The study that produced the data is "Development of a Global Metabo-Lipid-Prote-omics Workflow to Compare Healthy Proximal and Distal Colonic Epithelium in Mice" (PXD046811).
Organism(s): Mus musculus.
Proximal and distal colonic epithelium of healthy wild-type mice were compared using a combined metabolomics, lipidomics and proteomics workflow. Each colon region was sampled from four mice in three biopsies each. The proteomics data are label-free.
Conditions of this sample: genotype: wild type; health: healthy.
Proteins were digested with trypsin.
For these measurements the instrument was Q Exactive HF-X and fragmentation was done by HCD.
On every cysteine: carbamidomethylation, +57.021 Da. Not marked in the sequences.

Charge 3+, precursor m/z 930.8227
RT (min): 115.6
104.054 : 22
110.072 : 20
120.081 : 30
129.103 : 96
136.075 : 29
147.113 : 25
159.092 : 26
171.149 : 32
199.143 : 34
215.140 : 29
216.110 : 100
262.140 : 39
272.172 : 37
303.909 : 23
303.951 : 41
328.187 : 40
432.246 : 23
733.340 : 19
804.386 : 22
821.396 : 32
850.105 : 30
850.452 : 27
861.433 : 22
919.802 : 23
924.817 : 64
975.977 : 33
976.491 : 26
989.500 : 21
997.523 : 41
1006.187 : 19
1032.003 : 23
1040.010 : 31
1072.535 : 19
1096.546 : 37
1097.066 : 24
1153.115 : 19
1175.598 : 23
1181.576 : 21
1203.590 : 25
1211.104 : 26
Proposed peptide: ELKDLLQTELSGFLDVQKDADAVDK - 0.99
Calculated monoisotopic mass: 2789.4335 Da | Share of listed intensity explained: 48% | Protein: Protein S100-A1 (S100a1, P56565) | Position in protein: 33-57 | Measured neutral mass: 2789.446 Da
Annotation: 120.081: imm F | 129.103: y1-18 | 147.113: y1 | 215.140: a2 | 262.140: y2 | 328.187: int LDV | 432.246: y4 | 733.340: y7 | 804.386: y15^2 | 850.105: y23^3 | 861.433: y8 | 924.817: precursor-18^3 | 975.977: y18^2 | 989.500: y9 | 1040.010: y19^2 | 1096.546: y20^2 | 1153.115: y21^2 | 1203.590: y11